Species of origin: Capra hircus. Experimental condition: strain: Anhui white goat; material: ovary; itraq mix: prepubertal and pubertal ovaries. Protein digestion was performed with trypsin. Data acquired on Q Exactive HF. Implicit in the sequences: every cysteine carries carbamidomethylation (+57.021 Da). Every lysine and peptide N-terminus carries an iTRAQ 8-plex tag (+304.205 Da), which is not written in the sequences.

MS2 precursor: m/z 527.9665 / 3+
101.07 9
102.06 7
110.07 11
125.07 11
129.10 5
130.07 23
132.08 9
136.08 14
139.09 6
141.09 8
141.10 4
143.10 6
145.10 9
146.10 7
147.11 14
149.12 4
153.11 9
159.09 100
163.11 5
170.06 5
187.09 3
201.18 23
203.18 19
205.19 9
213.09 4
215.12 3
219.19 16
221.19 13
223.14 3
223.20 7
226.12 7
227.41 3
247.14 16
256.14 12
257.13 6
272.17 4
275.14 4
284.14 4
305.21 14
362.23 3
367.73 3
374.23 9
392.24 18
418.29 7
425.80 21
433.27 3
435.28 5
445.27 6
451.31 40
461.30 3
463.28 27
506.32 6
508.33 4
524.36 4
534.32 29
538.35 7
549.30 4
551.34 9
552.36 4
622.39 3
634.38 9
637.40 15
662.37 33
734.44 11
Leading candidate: SAAQWPWK
Certainty: confident, 99%
Mods: only the fixed ones; Chemical formula: C61[13C]14H112N18[15N]2O17; Order not fixed by the main ion series: none
Fragment matches:
101.07,imm. Q
159.09,imm. W
305.21,whole tag
367.73,y3 2+
392.24,b1
435.28,a2
445.27,b2-H2O
451.31,y1
463.28,b2
506.32,a3
534.32,b3
634.38,a4
637.40,y2
662.37,b4
734.44,y3